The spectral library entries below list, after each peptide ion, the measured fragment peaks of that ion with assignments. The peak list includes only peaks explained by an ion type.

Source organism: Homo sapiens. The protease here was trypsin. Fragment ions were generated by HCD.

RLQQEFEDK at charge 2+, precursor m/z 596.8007
101.071	80	immonium Q
102.055	247	immonium E
120.081	296	immonium F
129.102	680	y_1-H2O
130.086	481	y_1-NH3
147.113	751	y_1
242.150	82	int(LQ)
244.130	99	y_2-H2O
245.113	73	y_2-NH3
258.109	114	int(QE)
262.139	999	y_2
373.172	177	y_3-H2O
391.183	109	y_3
398.251	106	b_3
526.309	165	b_4
538.251	161	y_4
587.796	139	prec-H2O²⁺
588.289	324	prec-NH3²⁺
627.356	112	a_5
638.324	86	b_5-NH3
655.351	593	b_5
774.421	119	a_6
802.420	303	b_6
903.465	321	a_7
914.436	91	b_7-NH3
931.461	848	b_7
1046.490	678	b_8
Conf.: near certain

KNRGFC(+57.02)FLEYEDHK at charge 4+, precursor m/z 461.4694
102.055	444	immonium E
110.071	303	immonium H
120.081	981	immonium F
129.102	244	y_1-H2O
130.086	101	y_1-NH3
133.043	87	immonium C(cam)
136.076	999	immonium Y
142.589	55	y_2²⁺
147.113	135	y_1
253.093	130	int(DH)
266.161	176	y_2-H2O
284.171	434	y_2
328.170	60	int(NRG)
346.156	157	y_5²⁺
364.125	60	int(EDH-H2O)
373.673	300	b_6-NH3²⁺
381.189	89	y_3-H2O
382.136	103	int(EDH)
382.187	396	b_6²⁺
399.198	193	y_3
447.207	250	b_7-NH3²⁺
455.721	737	b_7²⁺
503.747	86	b_8-NH3²⁺
510.229	180	y_4-H2O
512.263	316	b_8²⁺
528.240	291	y_4
545.195	63	int(YEDH)
568.270	61	b_9-NH3²⁺
576.782	177	b_9²⁺
603.336	64	b_5
691.305	409	y_5
802.334	163	y_6-H2O
820.346	190	y_6
893.407	75	b_7-NH3
910.435	70	b_7
Conf.: near certain

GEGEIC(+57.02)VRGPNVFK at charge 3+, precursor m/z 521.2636
102.055	275	immonium E
120.081	529	immonium F
129.102	540	y_1-H2O
130.086	229	y_1-NH3
147.113	385	y_1
159.076	936	a_2
187.071	616	b_2
226.082	58	b_3-H2O
244.093	72	b_3
276.171	83	y_2-H2O
294.181	350	y_2
458.773	65	y_8²⁺
515.258	77	prec-H2O³⁺
538.786	289	y_9²⁺
595.329	345	y_10²⁺
659.850	107	y_11²⁺
688.360	999	y_12²⁺
1076.571	77	y_9
Conf.: near certain